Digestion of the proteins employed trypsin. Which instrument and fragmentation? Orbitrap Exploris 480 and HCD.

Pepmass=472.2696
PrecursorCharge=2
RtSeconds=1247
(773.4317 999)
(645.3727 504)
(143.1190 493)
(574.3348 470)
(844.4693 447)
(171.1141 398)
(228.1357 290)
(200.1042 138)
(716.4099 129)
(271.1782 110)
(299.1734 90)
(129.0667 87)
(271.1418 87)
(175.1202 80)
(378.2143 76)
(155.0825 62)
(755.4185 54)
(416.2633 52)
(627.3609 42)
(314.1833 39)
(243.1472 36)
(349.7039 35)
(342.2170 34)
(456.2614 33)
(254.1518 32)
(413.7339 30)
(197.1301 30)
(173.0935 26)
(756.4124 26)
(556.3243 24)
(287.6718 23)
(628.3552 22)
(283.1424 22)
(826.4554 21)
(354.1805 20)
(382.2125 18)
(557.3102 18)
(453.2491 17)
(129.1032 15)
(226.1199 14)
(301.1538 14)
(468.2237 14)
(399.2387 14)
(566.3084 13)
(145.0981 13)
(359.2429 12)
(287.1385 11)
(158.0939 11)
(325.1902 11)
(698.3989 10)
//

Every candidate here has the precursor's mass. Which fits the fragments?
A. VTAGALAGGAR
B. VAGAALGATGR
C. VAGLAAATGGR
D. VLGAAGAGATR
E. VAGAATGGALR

Best fit: E
Matched fragment ions of the b and y series: 2 for A, 10 for B, 6 for C, 2 for D and 12 for E.

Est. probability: 0.99
Ions assigned: 129.07 -> int(AG), 143.12 -> a2, 145.10 -> int(AT-CO), 155.08 -> int(AT-H2O), 158.09 -> y1-NH3, 171.11 -> b2, 173.09 -> int(AT), 175.12 -> y1, 200.10 -> int(AGA), 228.14 -> b3, 271.14 -> int(AGAA), 271.18 -> y2-NH3, 287.14 -> int(ATGG), 287.67 -> y6^2+, 299.17 -> b4, 301.15 -> int(GAAT), 314.18 -> y7-H2O^2+, 342.22 -> y3-NH3, 349.70 -> y8-H2O^2+, 359.24 -> y3, 378.21 -> y9-H2O^2+, 399.24 -> y4-NH3, 413.73 -> y10-H2O^2+, 416.26 -> y4, 453.25 -> b6-H2O, 456.26 -> y5-NH3, 556.32 -> y6-H2O, 557.31 -> y6-NH3, 574.33 -> y6, 627.36 -> y7-H2O, 645.37 -> y7, 698.40 -> y8-H2O, 716.41 -> y8, 755.42 -> y9-H2O, 756.41 -> y9-NH3, 773.43 -> y9, 826.46 -> y10-H2O, 844.47 -> y10